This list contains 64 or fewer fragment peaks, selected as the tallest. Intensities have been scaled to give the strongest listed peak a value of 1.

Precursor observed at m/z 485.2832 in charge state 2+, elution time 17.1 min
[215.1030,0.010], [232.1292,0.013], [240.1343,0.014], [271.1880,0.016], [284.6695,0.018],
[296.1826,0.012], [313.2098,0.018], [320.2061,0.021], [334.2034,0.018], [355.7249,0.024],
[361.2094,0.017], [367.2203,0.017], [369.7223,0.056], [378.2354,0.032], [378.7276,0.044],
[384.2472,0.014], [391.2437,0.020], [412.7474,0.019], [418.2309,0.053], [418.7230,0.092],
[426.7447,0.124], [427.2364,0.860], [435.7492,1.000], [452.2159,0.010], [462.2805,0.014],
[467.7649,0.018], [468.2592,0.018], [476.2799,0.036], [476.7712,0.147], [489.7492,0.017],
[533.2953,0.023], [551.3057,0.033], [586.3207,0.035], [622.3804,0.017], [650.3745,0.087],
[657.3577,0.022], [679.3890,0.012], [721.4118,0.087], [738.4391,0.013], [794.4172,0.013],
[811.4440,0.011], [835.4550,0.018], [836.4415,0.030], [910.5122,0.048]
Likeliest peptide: RRAPSVANV
Reliability: 0.99
Runners-up: nothing close
Elemental formula: C40H72N16O12 | Theoretical neutral mass: 968.5516 Da | Matched intensity: 26% | Bond coverage: 6 of 8 | Organism: Homo sapiens | Stretches of unproven order: P4-S5
Fragment assignments: 476.7712 -> precursor-17(2+), 426.7447 -> b_8(2+), 650.3745 -> b_6-17, 721.4118 -> b_7-17, 369.7223 -> b_7(2+), 418.2309 -> b_8-17(2+), 476.2799 -> precursor-18(2+), 586.3207 -> y_6, 551.3057 -> b_5-17, 657.3577 -> y_7, 284.6695 -> b_5(2+), 313.2098 -> b_2, 835.4550 -> b_8-17, 334.2034 -> b_6(2+), 361.2094 -> b_7-17(2+), 367.2203 -> b_3-17, 384.2472 -> b_3, 738.4391 -> b_7, 232.1292 -> y_2, 296.1826 -> b_2-17, 215.1030 -> y_2-17

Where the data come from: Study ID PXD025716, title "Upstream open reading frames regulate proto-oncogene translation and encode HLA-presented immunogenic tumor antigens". Sample: Homo sapiens. Recorded for this sample: material: CD34-enriched hematopoietic progenitor cells from mobilized blood; clinical group: benign (no hematological malignancy); extract: HLA class I peptides (W6/32 immunoaffinity); method: nano-LC-MS/MS, Orbitrap Fusion Lumos, CID, positive. The samples were not digested with a protease. Fragmentation used: CID.